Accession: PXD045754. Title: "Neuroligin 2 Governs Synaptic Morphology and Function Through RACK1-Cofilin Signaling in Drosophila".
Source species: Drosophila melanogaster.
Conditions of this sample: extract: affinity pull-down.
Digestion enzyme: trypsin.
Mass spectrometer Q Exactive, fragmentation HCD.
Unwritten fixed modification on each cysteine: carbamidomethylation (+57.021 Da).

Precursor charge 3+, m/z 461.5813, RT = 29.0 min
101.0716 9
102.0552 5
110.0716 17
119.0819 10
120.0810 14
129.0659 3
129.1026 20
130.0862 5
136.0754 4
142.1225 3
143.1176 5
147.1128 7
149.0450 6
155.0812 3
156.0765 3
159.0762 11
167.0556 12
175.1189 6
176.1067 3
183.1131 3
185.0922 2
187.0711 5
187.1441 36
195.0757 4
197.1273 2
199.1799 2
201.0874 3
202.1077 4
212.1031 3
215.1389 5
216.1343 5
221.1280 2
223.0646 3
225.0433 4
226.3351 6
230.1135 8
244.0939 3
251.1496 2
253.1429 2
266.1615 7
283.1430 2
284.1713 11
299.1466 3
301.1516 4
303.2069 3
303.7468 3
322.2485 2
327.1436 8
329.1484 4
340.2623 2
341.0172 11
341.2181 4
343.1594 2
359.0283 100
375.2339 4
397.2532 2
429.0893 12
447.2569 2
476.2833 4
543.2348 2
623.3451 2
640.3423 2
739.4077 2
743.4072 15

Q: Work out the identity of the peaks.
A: a2 = 187.14, y1-H2O = 129.10, H immonium = 110.07, y2 = 284.17, Q immonium = 101.07, y2-H2O = 266.16, y1 = 147.11, b2 = 215.14, E immonium = 102.06, y1-NH3 = 130.09, int. QAE = 329.15, int. TQA = 301.15, y3 = 397.25, y5 = 640.34, int. EVN = 343.16, y6 = 739.41, b2-H2O = 197.13

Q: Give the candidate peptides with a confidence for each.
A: TLTQAEVNEIHK, very strong, 99%

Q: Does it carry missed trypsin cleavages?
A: None.

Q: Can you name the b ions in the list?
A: b2.

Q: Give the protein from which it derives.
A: Probable phenylalanine--tRNA ligase, mitochondrial (PheRS-m, O16129), residues 427 to 438.

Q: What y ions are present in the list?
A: y1, y2, y3, y5 and y6.